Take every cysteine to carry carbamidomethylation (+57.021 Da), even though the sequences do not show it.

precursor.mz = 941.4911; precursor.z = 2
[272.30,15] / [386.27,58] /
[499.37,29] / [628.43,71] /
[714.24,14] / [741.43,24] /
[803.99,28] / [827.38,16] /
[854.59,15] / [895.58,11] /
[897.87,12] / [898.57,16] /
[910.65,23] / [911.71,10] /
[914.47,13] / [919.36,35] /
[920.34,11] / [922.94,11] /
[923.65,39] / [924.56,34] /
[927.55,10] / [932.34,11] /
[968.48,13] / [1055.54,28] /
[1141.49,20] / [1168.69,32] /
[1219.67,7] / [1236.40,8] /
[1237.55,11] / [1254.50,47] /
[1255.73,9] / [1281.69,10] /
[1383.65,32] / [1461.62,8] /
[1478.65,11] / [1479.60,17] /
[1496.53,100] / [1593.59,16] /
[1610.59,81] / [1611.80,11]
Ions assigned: 272.30 = y2, 386.27 = y3, 499.37 = y4, 628.43 = y5, 741.43 = y6, 854.59 = y7, 968.48 = y8, 1055.54 = y9, 1168.69 = y10, 1281.69 = y11, 803.99 = y14++, 714.24 = b6, 827.38 = b7, 914.47 = b8, 1141.49 = b10, 1254.50 = b11, 1383.65 = b12, 1496.53 = b13, 1610.59 = b14, 1236.40 = b11-H2O, 1237.55 = b11-NH3, 1478.65 = b13-H2O, 1479.60 = b13-NH3, 932.34 = p-H2O++
Ranked matches:
1. DCPLDIISNLLELNPR (99%)
Modifications: only the fixed ones
Molecular formula: C81H136N22O27S
Precursor mass error: +0.6 ppm
Cleavages seen: 11 of 15
Protein match: Protein transport protein SEC39 (SEC39, Q12745)
Residues whose order the peaks leave open: D1-C2, P3-D5, P15-R16

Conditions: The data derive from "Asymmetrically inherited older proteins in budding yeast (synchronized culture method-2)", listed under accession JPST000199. Sample: Saccharomyces cerevisiae. Conditions of this sample: run type: fraction series; material: daughter cells; time: one synchronized cell cycle from virgin G1 cells; fraction: 1. Digestion was done with trypsin. Instrument | LTQ Orbitrap. Fragment m/z values are accurate only to about 0.5.